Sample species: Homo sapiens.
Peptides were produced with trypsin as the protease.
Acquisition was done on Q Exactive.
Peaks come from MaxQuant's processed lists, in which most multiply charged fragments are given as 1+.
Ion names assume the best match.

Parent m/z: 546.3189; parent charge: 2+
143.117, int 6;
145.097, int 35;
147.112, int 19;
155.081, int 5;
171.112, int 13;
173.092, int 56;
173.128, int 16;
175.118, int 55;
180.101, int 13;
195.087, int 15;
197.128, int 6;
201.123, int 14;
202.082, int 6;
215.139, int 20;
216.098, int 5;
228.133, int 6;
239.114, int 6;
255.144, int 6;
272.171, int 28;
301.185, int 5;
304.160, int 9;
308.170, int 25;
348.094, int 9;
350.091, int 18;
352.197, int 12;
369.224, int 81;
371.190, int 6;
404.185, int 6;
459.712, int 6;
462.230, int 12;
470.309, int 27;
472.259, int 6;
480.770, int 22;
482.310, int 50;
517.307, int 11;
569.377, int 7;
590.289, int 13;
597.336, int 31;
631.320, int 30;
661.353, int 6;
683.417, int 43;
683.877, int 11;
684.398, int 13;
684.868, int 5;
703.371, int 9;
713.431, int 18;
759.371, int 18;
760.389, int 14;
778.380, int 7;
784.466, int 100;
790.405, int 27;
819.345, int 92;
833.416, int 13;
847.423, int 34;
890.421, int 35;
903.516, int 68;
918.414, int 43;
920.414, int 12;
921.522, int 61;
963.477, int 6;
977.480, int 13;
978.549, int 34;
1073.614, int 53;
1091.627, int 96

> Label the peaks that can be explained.
143.117 (a2), 171.112 (b2), 175.118 (y1), 255.144 (y2-NH3), 272.171 (y2), 308.170 (b3), 352.197 (b7-H2O 2+), 470.309 (y4), 480.770 (y9-H2O 2+), 569.377 (y5), 683.417 (y6), 784.466 (y7), 903.516 (y8-H2O), 921.522 (y8), 978.549 (y9), 1091.627 (parent)

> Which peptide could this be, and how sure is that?
IGHTNVVVPR - high, 99%

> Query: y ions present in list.
y1, y2, y4, y5, y6, y7, y8 and y9.

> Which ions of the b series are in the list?
b2 and b3.

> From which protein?
Activity-dependent neuroprotector homeobox protein (ADNP, Q9H2P0), residues 255 to 264.